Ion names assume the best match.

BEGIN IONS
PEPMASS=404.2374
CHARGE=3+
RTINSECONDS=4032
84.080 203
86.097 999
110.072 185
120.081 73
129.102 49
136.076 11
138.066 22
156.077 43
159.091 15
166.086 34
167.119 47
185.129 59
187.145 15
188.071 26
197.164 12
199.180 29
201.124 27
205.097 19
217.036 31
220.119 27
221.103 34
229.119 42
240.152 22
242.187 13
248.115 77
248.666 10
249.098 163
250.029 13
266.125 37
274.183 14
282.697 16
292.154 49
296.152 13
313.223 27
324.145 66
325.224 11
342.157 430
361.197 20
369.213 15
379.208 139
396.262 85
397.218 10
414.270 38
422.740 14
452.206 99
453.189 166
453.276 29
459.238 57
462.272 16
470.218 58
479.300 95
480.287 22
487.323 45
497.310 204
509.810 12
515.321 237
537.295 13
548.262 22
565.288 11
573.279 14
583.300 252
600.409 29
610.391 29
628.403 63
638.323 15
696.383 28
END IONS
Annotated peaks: 205.10 y1, 342.16 y2, 470.22 y3, 583.30 y4, 292.15 y4++, 696.38 y5, 242.19 b2, 313.22 b3, 414.27 b4, 515.32 b5, 628.40 b6, 324.15 y2-H2O, 452.21 y3-H2O, 453.19 y3-NH3, 565.29 y4-H2O, 396.26 b4-H2O, 497.31 b5-H2O, 610.39 b6-H2O, 487.32 a5, 600.41 a6, 185.13 int LA, 266.13 int QH, 379.21 int LQH, 84.08 imm(K-NH3), 86.10 imm(L/I), 110.07 imm(H), 159.09 imm(W)
Proposed peptide: KLATTILQHW 99%
PTMs: none | Theoretical neutral mass: 1209.6870 Da | Backbone bonds with an ion: 8 of 9 | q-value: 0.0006 | Neutral mass: 1209.690 Da | Order not shown by the fragments: K1-L2

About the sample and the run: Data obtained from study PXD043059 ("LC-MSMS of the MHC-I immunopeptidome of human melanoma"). The sample derives from Homo sapiens. Recorded for this sample: extract: MHC class I immunoprecipitated peptides. The peptides were not produced by a protease digestion step. The instrument in this experiment was orbitrap.